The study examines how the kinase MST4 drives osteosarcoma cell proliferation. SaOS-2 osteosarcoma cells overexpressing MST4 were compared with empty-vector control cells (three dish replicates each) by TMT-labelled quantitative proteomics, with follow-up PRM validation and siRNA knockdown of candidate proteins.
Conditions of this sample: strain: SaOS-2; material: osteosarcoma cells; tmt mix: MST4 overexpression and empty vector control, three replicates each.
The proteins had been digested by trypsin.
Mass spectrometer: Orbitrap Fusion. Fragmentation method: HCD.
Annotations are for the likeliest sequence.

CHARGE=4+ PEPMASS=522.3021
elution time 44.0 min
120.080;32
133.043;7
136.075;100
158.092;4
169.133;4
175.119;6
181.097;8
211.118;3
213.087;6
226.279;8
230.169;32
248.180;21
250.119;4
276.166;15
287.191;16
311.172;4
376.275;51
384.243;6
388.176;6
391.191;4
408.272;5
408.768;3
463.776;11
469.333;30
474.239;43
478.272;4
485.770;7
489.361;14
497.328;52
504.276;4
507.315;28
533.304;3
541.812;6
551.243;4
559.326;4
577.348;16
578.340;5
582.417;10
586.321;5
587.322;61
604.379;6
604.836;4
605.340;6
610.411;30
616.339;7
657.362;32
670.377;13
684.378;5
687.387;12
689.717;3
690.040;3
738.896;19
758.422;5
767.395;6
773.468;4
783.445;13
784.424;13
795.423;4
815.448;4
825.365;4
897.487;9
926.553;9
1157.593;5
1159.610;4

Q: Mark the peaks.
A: {"y1": 376.275, "y2": 489.361, "y3": 604.379, "y6": 926.553, "y6++": 463.776, "y8++": 577.348, "y9++": 657.362, "y10++": 738.896, "y11++": 795.423, "b1": 287.191, "b2": 384.243, "b3": 497.328, "b4": 610.411, "b5": 773.468, "a3": 469.333, "a4": 582.417, "int(C(+57.02)AR)": 388.176, "C(cam) immonium": 133.043, "Y immonium": 136.075, "intact tag": 230.169}

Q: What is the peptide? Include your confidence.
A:
1. (+229.16)-GPLLYC(+57.02)ARPPQDLK(+229.16) (confidence 99%)

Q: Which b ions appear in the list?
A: b1, b2, b3, b4 and b5.